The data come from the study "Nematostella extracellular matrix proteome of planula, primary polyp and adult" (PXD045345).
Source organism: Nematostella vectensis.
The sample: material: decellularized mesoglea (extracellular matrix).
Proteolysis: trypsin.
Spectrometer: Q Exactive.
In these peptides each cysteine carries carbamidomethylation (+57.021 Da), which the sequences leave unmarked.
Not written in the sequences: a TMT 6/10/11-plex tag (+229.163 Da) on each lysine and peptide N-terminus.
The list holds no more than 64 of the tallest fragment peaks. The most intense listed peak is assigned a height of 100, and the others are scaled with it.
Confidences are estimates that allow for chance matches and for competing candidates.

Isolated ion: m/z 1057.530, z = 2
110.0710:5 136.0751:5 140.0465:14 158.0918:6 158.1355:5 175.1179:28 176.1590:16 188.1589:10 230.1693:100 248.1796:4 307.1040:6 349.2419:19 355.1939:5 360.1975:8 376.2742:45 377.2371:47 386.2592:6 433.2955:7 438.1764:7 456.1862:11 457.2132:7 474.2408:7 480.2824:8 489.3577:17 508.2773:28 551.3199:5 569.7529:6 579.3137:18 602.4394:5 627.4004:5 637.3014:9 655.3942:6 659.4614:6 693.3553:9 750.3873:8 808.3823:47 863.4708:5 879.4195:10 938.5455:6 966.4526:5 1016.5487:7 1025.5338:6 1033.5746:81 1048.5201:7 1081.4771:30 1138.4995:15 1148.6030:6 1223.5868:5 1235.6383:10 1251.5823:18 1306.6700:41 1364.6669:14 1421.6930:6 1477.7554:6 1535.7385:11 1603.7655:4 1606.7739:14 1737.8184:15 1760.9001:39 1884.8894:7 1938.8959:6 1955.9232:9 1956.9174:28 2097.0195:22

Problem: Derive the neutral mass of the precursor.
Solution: 2113.045 Da, i.e. (m/z − 1.00728) × 2.

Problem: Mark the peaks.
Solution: 175.1179 y1 +R, 360.1975 y3 +GQ, 474.2408 y4 +N, 637.3014 y5 +Y, 750.3873 y6 +L, 863.4708 y7 +L, 1033.5746 y9 +GL, 1148.6030 y10 +D, 1235.6383 y11 +S, 1306.6700 y12 +A, 1421.6930 y13 +D, 1535.7385 y14 +N, 1606.7739 y15 +A, 1737.8184 y16 +M, 377.2371 b1 +F, 508.2773 b2 +M, 579.3137 b3 +A, 693.3553 b4 +N, 808.3823 b5 +D, 879.4195 b6 +A, 966.4526 b7 +S, 1081.4771 b8 +D, 1138.4995 b9 +G, 1251.5823 b10 +L, 1364.6669 b11 +L, 1477.7554 b12 +L, 158.0918 y1-NH3, 457.2132 y4-NH3, 1016.5487 y9-NH3, 349.2419 a1, 480.2824 a2, 551.3199 a3, 1223.5868 a10, 1048.5201 prec-H2O++, 136.0751 immonium Y, 230.1693 whole tag

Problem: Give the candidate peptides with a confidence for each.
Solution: FMANDASDGLLLYNGQR (0.99)

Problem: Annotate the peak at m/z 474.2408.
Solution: What appears at m/z 474.2408 is y4, namely the last 4 residues (NGQR), charge 1+.

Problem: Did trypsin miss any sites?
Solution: It has none.

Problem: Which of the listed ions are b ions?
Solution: b1, b2, b3, b4, b5, b6, b7, b8, b9, b10, b11 and b12.

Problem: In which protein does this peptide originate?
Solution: Perl (perl, A0A0F6QLW1), residues 2250 to 2266; it is shared, with other genes numbering 1.